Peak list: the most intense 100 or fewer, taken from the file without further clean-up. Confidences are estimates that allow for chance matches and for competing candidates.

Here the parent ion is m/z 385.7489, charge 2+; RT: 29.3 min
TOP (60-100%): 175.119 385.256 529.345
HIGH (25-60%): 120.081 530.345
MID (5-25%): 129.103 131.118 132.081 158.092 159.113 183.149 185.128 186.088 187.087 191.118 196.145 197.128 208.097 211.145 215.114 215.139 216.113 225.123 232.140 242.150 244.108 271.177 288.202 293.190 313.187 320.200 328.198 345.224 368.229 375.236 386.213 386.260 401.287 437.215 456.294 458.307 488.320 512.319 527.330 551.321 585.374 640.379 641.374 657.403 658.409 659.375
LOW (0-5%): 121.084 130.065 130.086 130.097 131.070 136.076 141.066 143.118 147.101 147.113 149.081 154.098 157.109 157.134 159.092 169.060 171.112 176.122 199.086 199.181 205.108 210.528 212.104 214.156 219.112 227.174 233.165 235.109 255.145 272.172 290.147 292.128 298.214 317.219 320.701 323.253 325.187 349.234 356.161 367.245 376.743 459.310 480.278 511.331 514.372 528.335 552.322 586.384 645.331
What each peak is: 143.12 -> int. IG-CO; 157.11 -> y1-H2O+; 157.13 -> int. AI-CO; 158.09 -> y1-NH3+; 171.11 -> int. IG; 175.12 -> y1+; 176.12 -> y1+ 13C; 185.13 -> int. AI; 214.16 -> a2+; 225.12 -> b2-NH3+; 242.15 -> b2+; 271.18 -> y2-NH3+; 288.20 -> y2+; 313.19 -> b3+; 328.20 -> y3-NH3+; 345.22 -> y3+; 376.74 -> precursor-H2O++; 458.31 -> y4+; 459.31 -> y4+ 13C; 512.32 -> y5-NH3+; 529.35 -> y5+; 530.35 -> y5+ 13C; 640.38 -> y6-NH3+; 657.40 -> y6+; 658.41 -> y6+ 13C
Top hit: IQAIGLR
Est. probability: 95%
Other candidates: -
Share of listed intensity explained: 40% | Bonds covered: 6 of 6 | Observed mass: 769.483 Da

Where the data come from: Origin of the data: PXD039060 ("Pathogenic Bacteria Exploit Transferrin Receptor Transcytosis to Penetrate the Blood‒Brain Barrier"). This sample is of Homo sapiens origin. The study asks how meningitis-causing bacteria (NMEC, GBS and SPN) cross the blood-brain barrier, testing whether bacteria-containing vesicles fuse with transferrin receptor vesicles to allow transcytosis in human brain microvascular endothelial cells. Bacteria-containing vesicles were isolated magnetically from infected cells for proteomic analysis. Conditions of this sample: strain: HBMEC (human brain microvascular endothelial cells). Enzymatic digestion was performed using trypsin. Spectra were acquired by HCD fragmentation; the instrument was Q Exactive HF.